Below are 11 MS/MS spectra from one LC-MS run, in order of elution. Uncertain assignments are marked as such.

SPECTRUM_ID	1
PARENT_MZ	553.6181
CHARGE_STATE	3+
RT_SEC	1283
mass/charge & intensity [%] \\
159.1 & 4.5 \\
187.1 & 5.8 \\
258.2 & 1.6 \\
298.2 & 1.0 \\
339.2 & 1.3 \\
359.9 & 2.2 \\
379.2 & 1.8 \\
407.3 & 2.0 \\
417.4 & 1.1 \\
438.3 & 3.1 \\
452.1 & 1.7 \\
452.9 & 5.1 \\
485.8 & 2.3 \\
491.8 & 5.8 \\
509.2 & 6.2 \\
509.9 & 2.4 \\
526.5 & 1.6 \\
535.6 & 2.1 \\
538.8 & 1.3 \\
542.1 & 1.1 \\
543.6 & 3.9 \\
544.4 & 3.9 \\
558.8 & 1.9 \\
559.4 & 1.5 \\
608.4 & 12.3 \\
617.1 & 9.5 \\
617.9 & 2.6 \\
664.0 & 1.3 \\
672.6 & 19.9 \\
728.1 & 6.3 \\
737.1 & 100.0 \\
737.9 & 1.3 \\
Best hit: SVEQVVLAN(+0.98)GESNRR
Match confidence: favoured, 80%
Next best: SVEQVVLANGESN(+0.98)RR (outside chance, 10%)
Assignments for the leading candidate:
| m/z | ion |
|---|---|
| 159.1 | a2 |
| 187.1 | b2 |
| 359.9 | y6++ |
| 452.9 | y8++ |
| 509.2 | y9++ |
| 608.4 | y11++ |
| 672.6 | y12++ |
| 737.1 | y13++ |

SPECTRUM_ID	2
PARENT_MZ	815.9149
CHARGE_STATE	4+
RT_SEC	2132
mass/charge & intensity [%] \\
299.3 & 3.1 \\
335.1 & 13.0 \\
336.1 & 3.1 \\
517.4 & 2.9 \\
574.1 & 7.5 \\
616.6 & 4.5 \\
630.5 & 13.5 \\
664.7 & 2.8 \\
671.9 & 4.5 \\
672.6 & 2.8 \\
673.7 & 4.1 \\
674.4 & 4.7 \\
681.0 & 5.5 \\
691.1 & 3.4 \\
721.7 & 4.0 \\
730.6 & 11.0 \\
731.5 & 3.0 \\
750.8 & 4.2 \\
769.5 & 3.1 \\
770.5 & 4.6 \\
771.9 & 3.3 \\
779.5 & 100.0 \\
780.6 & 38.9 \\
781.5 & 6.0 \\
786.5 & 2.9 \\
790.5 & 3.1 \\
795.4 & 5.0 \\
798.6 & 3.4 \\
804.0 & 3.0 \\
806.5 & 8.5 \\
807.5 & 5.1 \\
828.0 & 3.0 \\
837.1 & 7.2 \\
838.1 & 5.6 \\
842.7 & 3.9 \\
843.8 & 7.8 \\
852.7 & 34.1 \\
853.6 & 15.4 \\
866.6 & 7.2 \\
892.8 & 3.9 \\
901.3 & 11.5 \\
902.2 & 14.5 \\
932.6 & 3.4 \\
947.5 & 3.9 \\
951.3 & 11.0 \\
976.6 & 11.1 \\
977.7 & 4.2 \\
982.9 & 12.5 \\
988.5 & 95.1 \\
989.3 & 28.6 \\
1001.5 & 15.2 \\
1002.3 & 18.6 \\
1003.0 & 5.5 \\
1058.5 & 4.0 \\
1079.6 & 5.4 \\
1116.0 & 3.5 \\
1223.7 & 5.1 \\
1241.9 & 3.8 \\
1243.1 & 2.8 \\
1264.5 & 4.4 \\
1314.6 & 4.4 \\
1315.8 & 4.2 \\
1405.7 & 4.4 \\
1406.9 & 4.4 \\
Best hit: LGKPAVVDHDNITVEDPN(+0.98)RVGLNAATLDC(+57.02)R
Match confidence: uncertain, 60%
Next best: LGKPAVVDHDNITVEDPNRVGLN(+0.98)AATLDC(+57.02)R (outside chance, 30%)
Assignments for the leading candidate:
| m/z | ion |
|---|---|
| 299.3 | b3 |
| 335.1 | y2 |
| 574.1 | b11++ |
| 630.5 | b12++ |
| 681.0 | b13++ |
| 730.6 | b14++ |
| 779.5 | y14++ |
| 806.5 | y7 |
| 807.5 | y7 isotope |
| 852.7 | b16++ |
| 901.3 | b17++ |
| 951.3 | y17++ |
| 976.6 | b28+++ |
| 988.5 | y27+++ |
| 1001.5 | y18++ |

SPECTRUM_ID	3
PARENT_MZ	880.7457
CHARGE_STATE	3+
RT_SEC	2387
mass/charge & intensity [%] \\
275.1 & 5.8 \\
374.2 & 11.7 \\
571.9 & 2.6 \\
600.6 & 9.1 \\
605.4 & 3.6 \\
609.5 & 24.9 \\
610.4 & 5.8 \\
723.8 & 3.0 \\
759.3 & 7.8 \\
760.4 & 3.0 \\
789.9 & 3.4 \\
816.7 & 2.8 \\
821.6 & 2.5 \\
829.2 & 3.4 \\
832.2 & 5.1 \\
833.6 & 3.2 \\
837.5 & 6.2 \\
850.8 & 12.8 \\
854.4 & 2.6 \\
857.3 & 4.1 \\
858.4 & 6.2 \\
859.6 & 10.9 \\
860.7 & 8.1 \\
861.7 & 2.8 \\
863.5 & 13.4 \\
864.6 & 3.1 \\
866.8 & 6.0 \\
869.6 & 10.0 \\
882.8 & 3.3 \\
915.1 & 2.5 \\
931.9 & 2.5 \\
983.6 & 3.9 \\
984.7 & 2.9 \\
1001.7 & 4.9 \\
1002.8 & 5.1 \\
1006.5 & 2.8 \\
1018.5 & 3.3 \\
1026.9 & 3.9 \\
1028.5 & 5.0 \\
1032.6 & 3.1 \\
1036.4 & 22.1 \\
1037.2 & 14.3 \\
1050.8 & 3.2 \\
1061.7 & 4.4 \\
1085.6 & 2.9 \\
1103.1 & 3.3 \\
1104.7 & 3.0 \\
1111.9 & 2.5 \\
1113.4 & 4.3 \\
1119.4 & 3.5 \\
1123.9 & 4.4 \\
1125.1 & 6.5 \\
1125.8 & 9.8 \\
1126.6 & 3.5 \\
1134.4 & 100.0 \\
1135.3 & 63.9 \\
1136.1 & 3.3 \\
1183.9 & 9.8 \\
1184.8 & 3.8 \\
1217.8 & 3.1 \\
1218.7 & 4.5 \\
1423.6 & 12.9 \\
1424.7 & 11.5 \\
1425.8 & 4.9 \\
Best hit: C(+57.02)NVPVPGATNIYDPHTSWPHVEK with a sodium ion in place of a proton (+21.982 Da) (unlocalised)
Match confidence: uncertain, 40%
Assignments:
| m/z | ion |
|---|---|
| 275.1 | b2 |
| 374.2 | b3 |
| 609.5 | y5 or y10++ |
| 983.6 | y8 |
| 984.7 | y8 isotope |
| 1036.4 | y18++ |
| 1085.6 | y19++ |
| 1134.4 | y20++ |
| 1183.9 | y21++ |
| 1217.8 | y10 |
| 1423.6 | b13 |
| 1424.7 | b13 isotope |

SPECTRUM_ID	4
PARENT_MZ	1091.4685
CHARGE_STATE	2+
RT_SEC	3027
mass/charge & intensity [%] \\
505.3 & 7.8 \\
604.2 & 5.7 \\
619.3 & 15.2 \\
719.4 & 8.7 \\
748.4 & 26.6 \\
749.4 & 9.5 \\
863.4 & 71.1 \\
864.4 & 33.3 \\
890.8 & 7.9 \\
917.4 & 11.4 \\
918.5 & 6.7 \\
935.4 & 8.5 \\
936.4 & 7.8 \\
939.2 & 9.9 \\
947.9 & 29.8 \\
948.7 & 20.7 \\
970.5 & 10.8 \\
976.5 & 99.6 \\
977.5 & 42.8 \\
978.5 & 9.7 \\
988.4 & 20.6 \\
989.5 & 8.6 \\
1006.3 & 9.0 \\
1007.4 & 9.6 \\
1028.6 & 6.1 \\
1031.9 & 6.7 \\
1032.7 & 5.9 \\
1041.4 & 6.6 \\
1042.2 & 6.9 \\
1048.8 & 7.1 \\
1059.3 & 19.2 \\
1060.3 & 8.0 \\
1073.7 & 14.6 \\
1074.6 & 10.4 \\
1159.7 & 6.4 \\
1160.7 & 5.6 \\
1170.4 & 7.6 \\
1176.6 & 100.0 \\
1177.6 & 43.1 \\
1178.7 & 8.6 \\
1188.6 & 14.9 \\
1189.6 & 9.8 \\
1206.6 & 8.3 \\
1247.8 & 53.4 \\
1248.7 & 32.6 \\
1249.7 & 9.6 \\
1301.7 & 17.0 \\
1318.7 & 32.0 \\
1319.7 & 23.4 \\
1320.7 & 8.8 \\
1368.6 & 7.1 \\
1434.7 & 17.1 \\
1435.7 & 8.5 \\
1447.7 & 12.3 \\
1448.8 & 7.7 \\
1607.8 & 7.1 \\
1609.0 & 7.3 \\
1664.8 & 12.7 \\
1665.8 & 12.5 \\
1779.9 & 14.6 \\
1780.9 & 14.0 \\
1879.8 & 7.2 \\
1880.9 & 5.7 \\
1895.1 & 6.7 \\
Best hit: TWDN(+0.98)GC(+57.02)EAASILDENSDGVK
Match confidence: probable, 95%
Formula: C89H136N24O38S | Cleavages seen: 14 of 19
Assignments:
| m/z | ion |
|---|---|
| 505.3 | y5 |
| 619.3 | y6 |
| 748.4 | y7 |
| 749.4 | y7 isotope |
| 863.4 | y8 |
| 917.4 | b8-H2O |
| 935.4 | b8 |
| 947.9 | y18++ |
| 976.5 | y9 |
| 977.5 | y9 isotope |
| 988.4 | b9-H2O |
| 989.5 | b9-H2O isotope |
| 1006.3 | b9 |
| 1159.7 | y11-NH3 |
| 1160.7 | y11-NH3 isotope |
| 1176.6 | y11 |
| 1177.6 | y11 isotope |
| 1188.6 | b11-H2O |
| 1189.6 | b11-H2O isotope |
| 1206.6 | b11 |
| 1247.8 | y12 |
| 1248.7 | y12 isotope |
| 1301.7 | y13-NH3 or b12-H2O |
| 1318.7 | y13 |
| 1434.7 | b13 |
| 1435.7 | b13 isotope |
| 1447.7 | y14 |
| 1448.8 | y14 isotope |
| 1607.8 | y15 |
| 1664.8 | y16 |
| 1665.8 | y16 isotope |
| 1779.9 | y17 |
| 1780.9 | y17 isotope |
| 1879.8 | b17 |
| 1880.9 | b17 isotope |

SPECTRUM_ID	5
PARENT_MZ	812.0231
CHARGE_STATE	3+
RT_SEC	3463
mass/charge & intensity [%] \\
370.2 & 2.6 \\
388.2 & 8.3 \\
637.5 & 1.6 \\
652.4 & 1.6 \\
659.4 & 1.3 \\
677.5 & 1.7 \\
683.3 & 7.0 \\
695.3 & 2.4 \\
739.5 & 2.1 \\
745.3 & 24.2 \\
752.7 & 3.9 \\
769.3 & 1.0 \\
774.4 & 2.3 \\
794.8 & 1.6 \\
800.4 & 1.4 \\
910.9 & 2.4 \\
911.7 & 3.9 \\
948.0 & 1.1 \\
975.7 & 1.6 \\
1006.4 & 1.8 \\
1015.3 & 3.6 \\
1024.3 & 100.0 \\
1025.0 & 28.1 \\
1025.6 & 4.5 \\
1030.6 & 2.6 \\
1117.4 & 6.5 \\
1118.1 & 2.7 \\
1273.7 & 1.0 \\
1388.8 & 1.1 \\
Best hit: NSWPEWMDN(+0.98)GADGTGYGIGLHR
Match confidence: uncertain, 40%
Assignments:
| m/z | ion |
|---|---|
| 370.2 | b3-H2O |
| 388.2 | b3 |
| 652.4 | y6 |
| 683.3 | y19+++ |
| 695.3 | y14++ |
| 745.3 | y20+++ |
| 752.7 | y15++ |
| 774.4 | y21+++ |
| 800.4 | b6 |
| 910.9 | y17++ |
| 1024.3 | y19++ |
| 1030.6 | y10 |
| 1117.4 | y20++ |
| 1273.7 | y13 |
| 1388.8 | y14 |

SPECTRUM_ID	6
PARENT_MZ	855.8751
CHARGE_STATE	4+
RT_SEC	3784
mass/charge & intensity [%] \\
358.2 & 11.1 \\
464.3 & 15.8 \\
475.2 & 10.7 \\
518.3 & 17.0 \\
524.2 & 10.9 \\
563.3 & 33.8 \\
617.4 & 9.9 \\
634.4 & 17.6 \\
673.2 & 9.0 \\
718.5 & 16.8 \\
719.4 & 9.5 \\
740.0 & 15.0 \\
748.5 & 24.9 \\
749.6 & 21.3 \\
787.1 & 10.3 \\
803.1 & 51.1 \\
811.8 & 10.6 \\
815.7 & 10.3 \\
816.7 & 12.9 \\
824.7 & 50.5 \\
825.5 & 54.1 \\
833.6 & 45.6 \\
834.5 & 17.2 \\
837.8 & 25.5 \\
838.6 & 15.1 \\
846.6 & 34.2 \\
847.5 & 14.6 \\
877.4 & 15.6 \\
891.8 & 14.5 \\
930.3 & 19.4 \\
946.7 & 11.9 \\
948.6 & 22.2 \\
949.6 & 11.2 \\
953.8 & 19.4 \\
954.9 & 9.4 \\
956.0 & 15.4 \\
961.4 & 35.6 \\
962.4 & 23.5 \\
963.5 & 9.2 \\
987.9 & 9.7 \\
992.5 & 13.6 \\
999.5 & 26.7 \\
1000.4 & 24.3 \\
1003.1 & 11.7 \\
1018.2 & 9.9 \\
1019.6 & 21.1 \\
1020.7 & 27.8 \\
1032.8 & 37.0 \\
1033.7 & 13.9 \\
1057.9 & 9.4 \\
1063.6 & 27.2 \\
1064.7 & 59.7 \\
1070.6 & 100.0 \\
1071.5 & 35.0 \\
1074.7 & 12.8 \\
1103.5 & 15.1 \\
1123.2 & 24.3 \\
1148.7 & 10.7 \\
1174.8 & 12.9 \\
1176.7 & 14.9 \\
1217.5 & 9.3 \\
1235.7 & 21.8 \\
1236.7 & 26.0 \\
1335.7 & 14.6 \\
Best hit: no reliable match

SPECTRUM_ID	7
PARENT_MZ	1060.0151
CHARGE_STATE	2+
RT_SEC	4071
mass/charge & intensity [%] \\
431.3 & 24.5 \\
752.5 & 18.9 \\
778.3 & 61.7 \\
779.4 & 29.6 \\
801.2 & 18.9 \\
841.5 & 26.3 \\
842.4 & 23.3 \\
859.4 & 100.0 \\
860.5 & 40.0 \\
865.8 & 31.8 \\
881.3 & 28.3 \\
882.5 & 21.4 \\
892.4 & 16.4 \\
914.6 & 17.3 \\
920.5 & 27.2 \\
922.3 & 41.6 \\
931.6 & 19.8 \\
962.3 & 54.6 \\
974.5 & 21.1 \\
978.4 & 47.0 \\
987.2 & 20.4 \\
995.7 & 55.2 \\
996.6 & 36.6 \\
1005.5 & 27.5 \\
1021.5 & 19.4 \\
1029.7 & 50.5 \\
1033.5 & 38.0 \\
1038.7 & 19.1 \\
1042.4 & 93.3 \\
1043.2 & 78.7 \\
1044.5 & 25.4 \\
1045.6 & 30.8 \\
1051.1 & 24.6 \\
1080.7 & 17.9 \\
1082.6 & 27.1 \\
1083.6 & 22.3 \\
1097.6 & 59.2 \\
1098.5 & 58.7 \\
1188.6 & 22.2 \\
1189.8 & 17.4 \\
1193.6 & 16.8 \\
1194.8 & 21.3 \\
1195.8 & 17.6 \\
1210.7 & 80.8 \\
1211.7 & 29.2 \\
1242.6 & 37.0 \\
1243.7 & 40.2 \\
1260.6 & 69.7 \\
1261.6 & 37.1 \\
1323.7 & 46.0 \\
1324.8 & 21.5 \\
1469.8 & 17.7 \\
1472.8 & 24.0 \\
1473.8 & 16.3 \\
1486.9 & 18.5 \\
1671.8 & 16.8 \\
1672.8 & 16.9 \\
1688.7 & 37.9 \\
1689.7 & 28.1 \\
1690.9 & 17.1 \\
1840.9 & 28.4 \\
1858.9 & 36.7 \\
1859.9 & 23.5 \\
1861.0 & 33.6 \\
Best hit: no confident match

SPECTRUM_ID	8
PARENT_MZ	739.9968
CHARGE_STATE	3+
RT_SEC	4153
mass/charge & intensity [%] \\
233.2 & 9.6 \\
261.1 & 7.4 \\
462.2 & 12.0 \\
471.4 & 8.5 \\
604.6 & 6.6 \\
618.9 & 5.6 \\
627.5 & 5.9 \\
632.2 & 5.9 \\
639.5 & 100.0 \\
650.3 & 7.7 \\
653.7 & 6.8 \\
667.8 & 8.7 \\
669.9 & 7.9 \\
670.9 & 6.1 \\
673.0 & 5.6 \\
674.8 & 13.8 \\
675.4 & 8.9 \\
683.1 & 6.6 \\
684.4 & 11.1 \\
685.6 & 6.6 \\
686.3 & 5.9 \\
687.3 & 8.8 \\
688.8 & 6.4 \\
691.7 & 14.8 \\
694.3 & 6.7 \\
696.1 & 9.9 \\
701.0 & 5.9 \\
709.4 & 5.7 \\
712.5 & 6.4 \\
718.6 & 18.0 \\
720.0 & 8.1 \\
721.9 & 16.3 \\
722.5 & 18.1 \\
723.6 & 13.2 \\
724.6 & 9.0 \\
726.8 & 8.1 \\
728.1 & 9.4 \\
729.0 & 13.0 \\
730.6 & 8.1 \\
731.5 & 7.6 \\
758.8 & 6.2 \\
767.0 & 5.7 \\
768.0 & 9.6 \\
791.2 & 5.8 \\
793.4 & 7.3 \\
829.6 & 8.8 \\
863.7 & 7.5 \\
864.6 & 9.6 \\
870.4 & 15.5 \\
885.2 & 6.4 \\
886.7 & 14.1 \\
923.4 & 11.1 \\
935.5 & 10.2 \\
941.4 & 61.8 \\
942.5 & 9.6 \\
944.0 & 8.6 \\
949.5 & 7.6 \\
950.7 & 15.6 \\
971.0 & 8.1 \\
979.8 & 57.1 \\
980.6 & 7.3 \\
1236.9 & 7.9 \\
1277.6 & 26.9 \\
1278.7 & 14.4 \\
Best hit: N(+0.98)THSMNPSAPYFWSFMTAK
Match confidence: uncertain, 45%
Next best: NTHSMN(+0.98)PSAPYFWSFMTAK (uncertain, 40%)
Assignments for the leading candidate:
| m/z | ion |
|---|---|
| 462.2 | b9-H2O++ |
| 471.4 | b9++ |
| 639.5 | y10++ |
| 674.8 | b12++ or y11++ |
| 684.4 | y6 |
| 686.3 | b6 |
| 709.4 | y12-H2O++ |
| 718.6 | y12++ |
| 767.0 | y13++ |
| 768.0 | b13++ |
| 870.4 | y7 |
| 885.2 | b15++ |
| 923.4 | b9-H2O |
| 941.4 | b9 |
| 942.5 | b9 isotope |
| 950.7 | b16++ |
| 1277.6 | y10 |
| 1278.7 | y10 isotope |

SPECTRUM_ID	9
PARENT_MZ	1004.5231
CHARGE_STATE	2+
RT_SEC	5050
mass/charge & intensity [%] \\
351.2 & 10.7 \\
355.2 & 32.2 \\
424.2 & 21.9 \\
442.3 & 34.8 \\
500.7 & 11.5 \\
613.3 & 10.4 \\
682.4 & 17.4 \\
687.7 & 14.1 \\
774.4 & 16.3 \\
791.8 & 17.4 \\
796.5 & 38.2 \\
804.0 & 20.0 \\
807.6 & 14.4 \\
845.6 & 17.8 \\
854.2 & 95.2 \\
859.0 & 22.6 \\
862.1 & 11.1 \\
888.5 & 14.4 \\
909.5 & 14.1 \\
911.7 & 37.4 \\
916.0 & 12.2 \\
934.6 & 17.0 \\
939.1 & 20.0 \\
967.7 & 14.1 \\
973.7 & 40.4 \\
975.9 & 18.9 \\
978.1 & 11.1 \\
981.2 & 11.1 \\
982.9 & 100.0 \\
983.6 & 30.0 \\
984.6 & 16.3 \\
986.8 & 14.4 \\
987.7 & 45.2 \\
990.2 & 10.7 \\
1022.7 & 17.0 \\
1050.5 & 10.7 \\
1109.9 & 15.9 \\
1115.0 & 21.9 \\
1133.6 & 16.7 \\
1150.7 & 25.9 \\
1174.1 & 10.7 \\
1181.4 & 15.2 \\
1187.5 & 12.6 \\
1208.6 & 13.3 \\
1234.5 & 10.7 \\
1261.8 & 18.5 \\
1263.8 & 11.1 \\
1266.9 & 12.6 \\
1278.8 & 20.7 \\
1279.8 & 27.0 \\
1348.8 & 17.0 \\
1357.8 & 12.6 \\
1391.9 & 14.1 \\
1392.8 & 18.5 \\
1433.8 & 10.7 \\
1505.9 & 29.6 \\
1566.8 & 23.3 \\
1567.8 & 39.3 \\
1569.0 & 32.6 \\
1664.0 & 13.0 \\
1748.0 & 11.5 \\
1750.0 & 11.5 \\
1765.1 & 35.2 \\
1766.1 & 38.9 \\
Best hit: unknown

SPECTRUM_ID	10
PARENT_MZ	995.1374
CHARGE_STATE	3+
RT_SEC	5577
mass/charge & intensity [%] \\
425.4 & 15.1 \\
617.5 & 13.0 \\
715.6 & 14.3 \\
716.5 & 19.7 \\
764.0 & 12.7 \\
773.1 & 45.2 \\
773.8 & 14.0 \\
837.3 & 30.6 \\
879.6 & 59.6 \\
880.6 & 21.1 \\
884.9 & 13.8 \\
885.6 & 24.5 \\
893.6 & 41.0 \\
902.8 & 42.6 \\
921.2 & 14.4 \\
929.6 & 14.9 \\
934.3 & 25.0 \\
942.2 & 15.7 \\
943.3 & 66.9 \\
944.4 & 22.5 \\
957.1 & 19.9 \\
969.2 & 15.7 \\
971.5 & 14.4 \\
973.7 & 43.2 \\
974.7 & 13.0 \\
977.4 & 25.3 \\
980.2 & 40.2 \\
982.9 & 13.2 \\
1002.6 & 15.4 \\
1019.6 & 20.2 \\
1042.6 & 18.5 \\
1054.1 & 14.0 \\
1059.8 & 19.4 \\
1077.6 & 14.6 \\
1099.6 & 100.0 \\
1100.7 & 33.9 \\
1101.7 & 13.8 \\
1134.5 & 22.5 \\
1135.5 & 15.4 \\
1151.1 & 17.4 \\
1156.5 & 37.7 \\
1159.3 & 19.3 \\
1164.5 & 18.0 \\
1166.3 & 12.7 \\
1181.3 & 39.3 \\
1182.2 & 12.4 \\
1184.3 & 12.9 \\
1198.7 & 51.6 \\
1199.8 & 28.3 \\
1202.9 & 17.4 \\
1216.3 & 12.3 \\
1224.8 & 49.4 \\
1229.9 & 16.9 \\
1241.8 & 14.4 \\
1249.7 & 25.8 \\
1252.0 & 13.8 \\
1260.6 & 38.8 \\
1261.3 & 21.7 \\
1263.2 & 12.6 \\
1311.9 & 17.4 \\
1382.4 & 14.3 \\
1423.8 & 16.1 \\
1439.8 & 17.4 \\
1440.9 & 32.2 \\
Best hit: DYSVASGSVDTPVLDQLVGYYVNIQSR with a calcium ion in place of two protons (+37.947 Da); the site is not settled
Match confidence: probable, 90%
Assignments:
| m/z | ion |
|---|---|
| 617.5 | y5 |
| 715.6 | b14++ |
| 716.5 | y6 |
| 764.0 | b15-H2O++ |
| 773.1 | b15++ |
| 837.3 | b16++ |
| 879.6 | y7 |
| 880.6 | y7 isotope |
| 893.6 | b17++ |
| 943.3 | b18++ |
| 971.5 | b19++ |
| 1019.6 | b10 |
| 1042.6 | y8 |
| 1059.8 | y18++ |
| 1099.6 | y9 |
| 1100.7 | y9 isotope |
| 1134.5 | b21++ |
| 1181.3 | y21++ |
| 1184.3 | b22++ |
| 1198.7 | y10 |
| 1199.8 | y10 isotope |
| 1224.8 | y22++ |
| 1260.6 | y23++ |
| 1311.9 | y11 |
| 1439.8 | y12 |

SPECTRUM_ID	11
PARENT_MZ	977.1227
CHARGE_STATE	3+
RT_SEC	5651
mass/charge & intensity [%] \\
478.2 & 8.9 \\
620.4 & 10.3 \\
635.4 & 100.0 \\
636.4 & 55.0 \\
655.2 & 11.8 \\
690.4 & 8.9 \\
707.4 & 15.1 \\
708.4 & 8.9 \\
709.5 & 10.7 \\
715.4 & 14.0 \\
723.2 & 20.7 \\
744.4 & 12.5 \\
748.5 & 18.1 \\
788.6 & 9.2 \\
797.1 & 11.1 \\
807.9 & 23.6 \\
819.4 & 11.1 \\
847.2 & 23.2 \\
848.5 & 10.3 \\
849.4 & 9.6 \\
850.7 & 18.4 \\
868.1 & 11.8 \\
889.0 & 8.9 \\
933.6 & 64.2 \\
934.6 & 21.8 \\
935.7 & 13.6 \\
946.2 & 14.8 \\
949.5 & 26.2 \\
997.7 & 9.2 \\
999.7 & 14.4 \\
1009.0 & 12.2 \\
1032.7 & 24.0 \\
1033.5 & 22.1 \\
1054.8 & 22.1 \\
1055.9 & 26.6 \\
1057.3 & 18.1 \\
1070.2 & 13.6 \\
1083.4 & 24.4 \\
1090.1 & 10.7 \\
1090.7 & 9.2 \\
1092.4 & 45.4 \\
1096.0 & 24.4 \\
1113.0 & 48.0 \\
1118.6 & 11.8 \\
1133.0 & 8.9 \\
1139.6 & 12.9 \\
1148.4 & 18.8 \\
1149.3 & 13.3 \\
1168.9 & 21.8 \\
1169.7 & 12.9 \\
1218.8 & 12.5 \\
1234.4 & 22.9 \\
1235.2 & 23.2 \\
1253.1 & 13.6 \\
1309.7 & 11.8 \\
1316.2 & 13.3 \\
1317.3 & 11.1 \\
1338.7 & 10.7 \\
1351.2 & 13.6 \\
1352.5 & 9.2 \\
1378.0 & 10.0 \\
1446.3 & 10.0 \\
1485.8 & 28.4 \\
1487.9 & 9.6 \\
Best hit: unidentified

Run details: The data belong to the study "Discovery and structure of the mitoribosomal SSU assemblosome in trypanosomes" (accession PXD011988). This one is from Trypanosoma brucei brucei TREU927. Affinity-purified small subunit assembly intermediate of the Trypanosoma brucei mitochondrial ribosome was analysed by LC-MS/MS to inventory mitoribosomal proteins and maturation factors. The inventory supported a cryo-EM structure. No comparison groups are designed. Reduction (TCEP), alkylation (iodoacetamide), Lys-C and trypsin digestion, Sep-Pak tC18 cleanup; LC-MS/MS on LTQ Orbitrap Elite, 120,000 resolution MS1, ion trap fragmentation. The proteins had been digested by trypsin. The instrument used was LTQ Orbitrap Elite. Fragment masses are of low resolution, good to about 0.5 m/z.